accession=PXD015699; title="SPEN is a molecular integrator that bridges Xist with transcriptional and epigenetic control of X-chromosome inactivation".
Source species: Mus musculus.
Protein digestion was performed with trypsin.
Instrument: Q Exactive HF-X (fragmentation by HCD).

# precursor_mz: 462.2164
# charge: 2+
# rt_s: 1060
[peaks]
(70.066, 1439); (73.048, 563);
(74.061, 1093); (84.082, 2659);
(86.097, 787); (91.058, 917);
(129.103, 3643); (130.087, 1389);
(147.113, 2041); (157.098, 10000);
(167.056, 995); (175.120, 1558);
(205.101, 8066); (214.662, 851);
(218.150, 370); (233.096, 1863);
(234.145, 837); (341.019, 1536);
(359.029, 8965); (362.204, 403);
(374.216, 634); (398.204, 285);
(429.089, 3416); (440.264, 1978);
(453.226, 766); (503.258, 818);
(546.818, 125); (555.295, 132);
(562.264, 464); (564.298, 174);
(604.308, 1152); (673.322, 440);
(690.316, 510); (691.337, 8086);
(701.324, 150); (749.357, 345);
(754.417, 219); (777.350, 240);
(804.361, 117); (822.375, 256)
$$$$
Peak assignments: 175.120 is y1 +R, 374.216 is y3 +QA, 503.258 is y4 +E, 604.308 is y5 +T, 691.337 is y6 +S, 822.375 is y7 +M, 233.096 is b2 +TM, 673.322 is y6-H2O, 804.361 is y7-H2O, 74.061 is a1, 205.101 is a2
Peptide matches:
1. TMSTEQAR (prob. 0.99)
PTMs: none | Elemental formula: C35H62N12O15S | Monoisotopic mass: 922.4178 Da | Precursor error: +0.5 ppm | Matched intensity: 34% | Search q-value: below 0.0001 | Residues the ladder does not order: Q6-A7